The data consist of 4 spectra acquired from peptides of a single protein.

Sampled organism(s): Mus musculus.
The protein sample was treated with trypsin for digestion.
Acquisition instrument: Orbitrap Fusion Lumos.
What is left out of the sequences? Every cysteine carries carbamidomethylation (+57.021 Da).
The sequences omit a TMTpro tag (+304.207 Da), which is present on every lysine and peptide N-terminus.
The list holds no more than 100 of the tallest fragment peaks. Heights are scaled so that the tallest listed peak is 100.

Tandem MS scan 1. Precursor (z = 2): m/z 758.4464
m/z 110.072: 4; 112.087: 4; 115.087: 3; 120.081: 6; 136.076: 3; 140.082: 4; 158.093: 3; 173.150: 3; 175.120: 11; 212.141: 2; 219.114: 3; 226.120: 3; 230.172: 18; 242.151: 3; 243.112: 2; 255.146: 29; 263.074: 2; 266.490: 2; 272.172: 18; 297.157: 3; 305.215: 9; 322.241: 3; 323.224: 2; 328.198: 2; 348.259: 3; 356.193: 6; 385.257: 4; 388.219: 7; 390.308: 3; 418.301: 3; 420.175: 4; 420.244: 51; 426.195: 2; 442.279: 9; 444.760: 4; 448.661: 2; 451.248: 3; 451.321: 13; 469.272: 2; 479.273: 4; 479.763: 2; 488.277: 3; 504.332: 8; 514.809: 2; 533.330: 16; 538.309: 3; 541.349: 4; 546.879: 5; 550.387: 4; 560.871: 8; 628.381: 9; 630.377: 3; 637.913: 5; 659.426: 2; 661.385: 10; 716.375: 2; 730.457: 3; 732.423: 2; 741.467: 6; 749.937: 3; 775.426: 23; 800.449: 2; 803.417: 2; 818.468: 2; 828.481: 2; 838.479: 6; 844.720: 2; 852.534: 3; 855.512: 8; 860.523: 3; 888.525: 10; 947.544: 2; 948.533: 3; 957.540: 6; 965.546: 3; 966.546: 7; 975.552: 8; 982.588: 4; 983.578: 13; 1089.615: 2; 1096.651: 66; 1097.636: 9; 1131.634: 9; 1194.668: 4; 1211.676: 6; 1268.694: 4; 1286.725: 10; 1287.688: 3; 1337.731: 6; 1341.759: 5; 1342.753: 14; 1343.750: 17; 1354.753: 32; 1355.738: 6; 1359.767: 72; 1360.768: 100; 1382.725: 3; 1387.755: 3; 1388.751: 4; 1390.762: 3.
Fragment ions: 175.12: y1+ | 272.17: y2+ | 385.26: y3+ | 442.28: y4+ | 541.35: y5+ | 628.38: y6+ | 741.47: y7+ | 855.51: y8+ | 983.58: y9+ | 1096.65: y10+ | 420.24: b1+ | 533.33: b2+ | 661.39: b3+ | 775.43: b4+ | 888.53: b5+ | 975.55: b6+ | 1131.63: b8+ | 1341.76: b10+ | 158.09: y1-NH3+ | 255.15: y2-NH3+ | 838.48: y8-NH3+ | 965.55: y9-H2O+ | 966.55: y9-NH3+ | 957.54: b6-H2O+ | 860.52: a5+ | 749.94: prec-NH3++ | 356.19: int(IQN) | 112.09: imm. R-NH3 | 305.22: whole tag
Sequences that fit:
- DIQNLSVGLPR, very strong

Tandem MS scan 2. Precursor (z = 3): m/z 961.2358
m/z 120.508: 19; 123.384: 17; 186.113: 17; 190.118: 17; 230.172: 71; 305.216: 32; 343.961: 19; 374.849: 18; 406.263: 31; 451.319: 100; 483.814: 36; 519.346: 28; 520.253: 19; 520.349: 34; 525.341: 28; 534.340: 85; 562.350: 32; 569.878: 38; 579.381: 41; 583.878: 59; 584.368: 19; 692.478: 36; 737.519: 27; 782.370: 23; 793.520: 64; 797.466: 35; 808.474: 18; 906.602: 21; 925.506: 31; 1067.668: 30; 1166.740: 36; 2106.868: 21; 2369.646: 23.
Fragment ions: 451.32: y1+ | 579.38: y2+ | 793.52: y4+ | 906.60: y5+ | 737.52: b1+ | 483.81: b3++ | 1067.67: b4+ | 534.34: b4++ | 1166.74: b5+ | 583.88: b5++ | 797.47: b9++ | 562.35: y2-NH3+ | 525.34: b4-H2O++ | 305.22: whole tag
Sequences that fit:
- KTQTVPNTDGPDLLTLQK, very strong

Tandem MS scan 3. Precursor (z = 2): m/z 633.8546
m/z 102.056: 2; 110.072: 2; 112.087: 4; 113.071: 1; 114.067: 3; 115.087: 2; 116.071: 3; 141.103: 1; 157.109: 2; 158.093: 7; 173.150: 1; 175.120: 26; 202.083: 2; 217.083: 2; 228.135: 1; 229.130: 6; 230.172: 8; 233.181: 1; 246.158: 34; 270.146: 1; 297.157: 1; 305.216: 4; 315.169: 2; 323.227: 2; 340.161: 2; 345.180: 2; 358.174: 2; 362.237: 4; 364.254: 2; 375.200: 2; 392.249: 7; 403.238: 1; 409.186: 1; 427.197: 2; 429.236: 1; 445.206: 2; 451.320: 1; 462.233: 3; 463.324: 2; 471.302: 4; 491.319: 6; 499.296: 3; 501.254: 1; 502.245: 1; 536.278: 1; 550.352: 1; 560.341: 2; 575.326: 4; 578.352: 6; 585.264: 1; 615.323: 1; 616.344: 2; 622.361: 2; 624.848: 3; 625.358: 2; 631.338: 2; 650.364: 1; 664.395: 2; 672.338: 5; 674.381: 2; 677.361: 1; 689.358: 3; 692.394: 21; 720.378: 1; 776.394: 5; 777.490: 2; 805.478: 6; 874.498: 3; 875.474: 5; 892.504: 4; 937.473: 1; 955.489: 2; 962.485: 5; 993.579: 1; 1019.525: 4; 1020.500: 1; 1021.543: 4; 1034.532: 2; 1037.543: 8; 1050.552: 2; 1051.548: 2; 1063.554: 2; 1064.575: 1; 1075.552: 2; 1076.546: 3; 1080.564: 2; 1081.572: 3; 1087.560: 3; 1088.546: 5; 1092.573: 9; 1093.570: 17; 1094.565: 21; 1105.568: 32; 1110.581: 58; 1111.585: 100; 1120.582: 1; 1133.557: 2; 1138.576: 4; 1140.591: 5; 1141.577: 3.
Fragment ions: 175.12: y1+ | 246.16: y2+ | 375.20: y3+ | 462.23: y4+ | 575.33: y5+ | 689.36: y6+ | 345.18: y6++ | 776.39: y7+ | 875.47: y8+ | 392.25: b1+ | 491.32: b2+ | 578.35: b3+ | 692.39: b4+ | 805.48: b5+ | 892.50: b6+ | 1021.54: b7+ | 1092.57: b8+ | 157.11: y1-H2O+ | 158.09: y1-NH3+ | 229.13: y2-NH3+ | 358.17: y3-NH3+ | 445.21: y4-NH3+ | 672.34: y6-NH3+ | 429.24: y8-H2O++ | 560.34: b3-H2O+ | 674.38: b4-H2O+ | 874.50: b6-H2O+ | 1075.55: b8-NH3+ | 364.25: a1+ | 463.32: a2+ | 550.35: a3+ | 664.40: a4+ | 624.85: prec-H2O++ | 297.16: int(SNL-H2O) | 315.17: int(SNL) | 102.06: imm. E | 112.09: imm. R-NH3 | 305.22: whole tag | 1076.55: b8-NH3+ isotope
Sequences that fit:
- SVSNLSEAR, very strong

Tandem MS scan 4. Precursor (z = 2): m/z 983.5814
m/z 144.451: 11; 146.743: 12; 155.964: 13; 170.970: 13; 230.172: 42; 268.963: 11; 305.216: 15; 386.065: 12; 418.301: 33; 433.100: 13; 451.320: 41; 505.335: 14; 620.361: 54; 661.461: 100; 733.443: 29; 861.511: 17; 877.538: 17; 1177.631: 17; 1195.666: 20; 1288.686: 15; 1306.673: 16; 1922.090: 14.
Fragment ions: 451.32: y1+ | 661.46: y3+ | 418.30: b1+ | 505.34: b2+ | 620.36: b3+ | 733.44: b4+ | 861.51: b5+ | 1177.63: b8+ | 1288.69: b9-NH3+ | 305.22: whole tag
Sequences that fit:
- LSDLQTQSQPLK, very strong

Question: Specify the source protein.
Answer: Cyclin-dependent kinase-like 5 (Cdkl5, Q3UTQ8).

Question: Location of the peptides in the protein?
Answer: DIQNLSVGLPR (345-355), SVSNLSEAR (497-505), KTQTVPNTDGPDLLTLQK (789-806), LSDLQTQSQPLK (826-837).

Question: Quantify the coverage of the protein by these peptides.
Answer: 50 of 938 residues; coverage 5%.